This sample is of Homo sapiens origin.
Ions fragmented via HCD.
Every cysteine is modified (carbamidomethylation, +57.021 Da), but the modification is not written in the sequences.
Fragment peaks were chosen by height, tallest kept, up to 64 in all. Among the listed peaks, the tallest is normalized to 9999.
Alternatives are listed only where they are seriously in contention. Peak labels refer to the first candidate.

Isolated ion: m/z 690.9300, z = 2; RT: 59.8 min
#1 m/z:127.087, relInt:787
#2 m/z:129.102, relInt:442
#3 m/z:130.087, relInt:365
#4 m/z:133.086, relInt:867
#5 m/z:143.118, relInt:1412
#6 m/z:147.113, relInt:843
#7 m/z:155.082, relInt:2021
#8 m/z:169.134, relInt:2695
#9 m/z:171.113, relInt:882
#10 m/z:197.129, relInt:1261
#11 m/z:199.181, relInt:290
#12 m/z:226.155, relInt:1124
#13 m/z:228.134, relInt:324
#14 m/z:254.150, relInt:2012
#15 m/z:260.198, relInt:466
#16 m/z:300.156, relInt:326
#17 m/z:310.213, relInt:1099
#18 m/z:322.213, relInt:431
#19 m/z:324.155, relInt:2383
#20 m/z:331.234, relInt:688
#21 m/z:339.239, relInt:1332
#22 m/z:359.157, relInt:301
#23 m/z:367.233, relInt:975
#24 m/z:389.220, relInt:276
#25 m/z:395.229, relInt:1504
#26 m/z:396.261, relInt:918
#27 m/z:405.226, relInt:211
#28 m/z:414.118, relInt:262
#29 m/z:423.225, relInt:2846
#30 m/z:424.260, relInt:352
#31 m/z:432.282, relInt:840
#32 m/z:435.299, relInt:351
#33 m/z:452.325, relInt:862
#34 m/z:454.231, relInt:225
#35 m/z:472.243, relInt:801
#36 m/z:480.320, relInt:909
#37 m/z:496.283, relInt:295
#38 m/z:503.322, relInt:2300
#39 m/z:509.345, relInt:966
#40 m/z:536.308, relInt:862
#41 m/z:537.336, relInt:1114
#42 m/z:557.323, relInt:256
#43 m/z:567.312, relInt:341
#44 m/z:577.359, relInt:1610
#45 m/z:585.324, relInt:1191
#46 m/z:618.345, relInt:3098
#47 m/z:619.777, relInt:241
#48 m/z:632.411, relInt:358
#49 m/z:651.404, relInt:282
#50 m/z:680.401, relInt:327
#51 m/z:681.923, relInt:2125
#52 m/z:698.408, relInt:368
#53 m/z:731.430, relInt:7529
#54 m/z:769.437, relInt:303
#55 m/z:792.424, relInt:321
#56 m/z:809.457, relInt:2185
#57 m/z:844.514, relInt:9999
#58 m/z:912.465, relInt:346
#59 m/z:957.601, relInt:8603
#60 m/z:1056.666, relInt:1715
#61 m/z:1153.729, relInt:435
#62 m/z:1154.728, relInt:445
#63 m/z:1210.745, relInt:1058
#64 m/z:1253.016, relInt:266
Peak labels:
127.087: int. GP-CO
129.102: y1-H2O
130.087: y1-NH3
143.118: a2
147.113: y1
155.082: int. GP
169.134: int. PV-CO
171.113: b2
197.129: int. PV
228.134: b3
254.150: int. GPV
260.198: y2
300.156: int. LDA
310.213: int. PVL
331.234: y3
359.157: int. DATA
367.233: int. LGPV
396.261: a5
424.260: b5
432.282: y4
503.322: y5
509.345: a6
537.336: b6
577.359: y11 2+
618.345: y6
632.411: b7-H2O
651.404: int. PVLLLD
681.923: precursor-H2O 2+
731.430: y7
844.514: y8
957.601: y9
1056.666: y10
1153.729: y11
1154.728: y11 isotope
1210.745: y12
Proposed sequence: GLGPVLLLDATALK
Reliability: confident
PTMs: none; Precursor error: +4.8 ppm; Share of listed intensity explained: 73%; Bonds covered: 12 of 13; Protein: Interferon-related developmental regulator 2 (IFRD2, Q12894); Protein positions: 394-407; Organism: Homo sapiens; Precursor neutral mass: 1379.845 Da; Order not shown by the fragments: G1-L2